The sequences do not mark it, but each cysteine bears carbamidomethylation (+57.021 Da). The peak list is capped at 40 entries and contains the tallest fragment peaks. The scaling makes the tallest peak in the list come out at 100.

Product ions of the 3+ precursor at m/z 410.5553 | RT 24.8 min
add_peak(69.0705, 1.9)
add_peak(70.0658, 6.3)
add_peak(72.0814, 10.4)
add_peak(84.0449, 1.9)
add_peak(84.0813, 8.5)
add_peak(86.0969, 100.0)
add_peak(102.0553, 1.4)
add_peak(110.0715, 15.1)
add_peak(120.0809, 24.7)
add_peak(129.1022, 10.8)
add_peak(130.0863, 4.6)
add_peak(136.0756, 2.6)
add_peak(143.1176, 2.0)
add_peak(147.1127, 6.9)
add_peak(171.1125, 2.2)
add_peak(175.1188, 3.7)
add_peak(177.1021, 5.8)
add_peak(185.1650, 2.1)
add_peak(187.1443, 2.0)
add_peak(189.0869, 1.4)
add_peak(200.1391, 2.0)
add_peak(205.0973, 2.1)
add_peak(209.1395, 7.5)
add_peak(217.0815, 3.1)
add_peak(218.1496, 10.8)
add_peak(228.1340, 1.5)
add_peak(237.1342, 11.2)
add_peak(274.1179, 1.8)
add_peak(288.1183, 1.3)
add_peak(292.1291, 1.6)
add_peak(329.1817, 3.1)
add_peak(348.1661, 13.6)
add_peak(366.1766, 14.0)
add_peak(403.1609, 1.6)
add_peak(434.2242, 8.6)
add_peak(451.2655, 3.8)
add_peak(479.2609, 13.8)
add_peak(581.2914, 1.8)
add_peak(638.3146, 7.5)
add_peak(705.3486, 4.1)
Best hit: HVEILGFSEAK
Confidence: almost certain, 99%
Modifications: none | Error: -0.9 ppm | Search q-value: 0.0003 | Protein: NACHT, LRR and PYD domains-containing protein 3 (Nlrp3, Q8R4B8) | Location: 363-373
Matched peaks: immonium V (72.0814), immonium E-H2O (84.0449), immonium K-NH3 (84.0813), immonium L/I (86.0969), immonium E (102.0553), immonium H (110.0715), immonium F (120.0809), y(1)-H2O (129.1022), y(1)-NH3 (130.0863), int(LG-CO) (143.1176), y(1) (147.1127), int(LG) (171.1125), int(GF-CO) (177.1021), int(SE-CO) (189.0869), y(2)-H2O (200.1391), int(GF) (205.0973), a(2) (209.1395), int(SE) (217.0815), y(2) (218.1496), b(2) (237.1342), int(GFS-H2O) (274.1179), int(SEA) (288.1183), int(GFS) (292.1291), y(3)-H2O (329.1817), b(3)-H2O (348.1661), b(3) (366.1766), y(4) (434.2242), a(4) (451.2655), b(4) (479.2609), y(5) (581.2914), y(6) (638.3146)

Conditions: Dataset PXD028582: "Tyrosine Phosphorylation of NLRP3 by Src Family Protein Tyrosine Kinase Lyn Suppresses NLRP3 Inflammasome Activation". The sample derives from Mus musculus. Enzyme: trypsin. Measurements were performed with Q Exactive HF as the instrument.